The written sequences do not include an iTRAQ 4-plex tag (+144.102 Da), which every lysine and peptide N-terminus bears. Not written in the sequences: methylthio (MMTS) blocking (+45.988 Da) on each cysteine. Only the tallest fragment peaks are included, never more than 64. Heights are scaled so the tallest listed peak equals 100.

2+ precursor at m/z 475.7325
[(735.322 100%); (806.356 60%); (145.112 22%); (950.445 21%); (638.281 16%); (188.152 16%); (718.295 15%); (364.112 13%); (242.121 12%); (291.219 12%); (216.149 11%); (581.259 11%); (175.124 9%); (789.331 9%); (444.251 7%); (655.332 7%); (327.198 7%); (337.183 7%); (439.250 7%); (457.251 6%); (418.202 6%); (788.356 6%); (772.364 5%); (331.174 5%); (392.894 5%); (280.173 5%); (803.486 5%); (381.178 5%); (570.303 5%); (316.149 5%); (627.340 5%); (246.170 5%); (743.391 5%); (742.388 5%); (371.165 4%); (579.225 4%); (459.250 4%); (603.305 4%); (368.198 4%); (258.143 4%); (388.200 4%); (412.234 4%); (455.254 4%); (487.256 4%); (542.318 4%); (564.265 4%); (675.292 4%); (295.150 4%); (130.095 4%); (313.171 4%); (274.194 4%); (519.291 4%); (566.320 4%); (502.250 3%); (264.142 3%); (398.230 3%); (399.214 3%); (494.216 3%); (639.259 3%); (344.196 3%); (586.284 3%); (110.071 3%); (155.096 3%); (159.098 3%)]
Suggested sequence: APGSIGCR
Confidence: 0.98
Theoretical neutral mass: 949.4595 Da | Share of listed intensity explained: 36% | Taxon: Acidithiobacillus ferrooxidans | Residues the ladder does not order: I5-R8
Annotation:
* 188.152 = a1
* 216.149 = b1
* 364.112 = y3-NH3
* 439.250 = b4-H2O
* 457.251 = b4
* 494.216 = y4
* 581.259 = y5
* 638.281 = y6
* 718.295 = y7-NH3
* 735.322 = y7

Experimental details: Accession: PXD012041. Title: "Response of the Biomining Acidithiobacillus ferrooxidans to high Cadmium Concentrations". The analysed material came from Acidithiobacillus ferrooxidans ATCC 53993. Recorded for this sample: strain: ATCC 53993; material: cells; itraq mix: control (114), adapted to 100 mM CdSO4 (115), 60 min shock in 75 mM CdSO4 (116). Cleavage enzyme: trypsin. Instrument = TripleTOF 5600.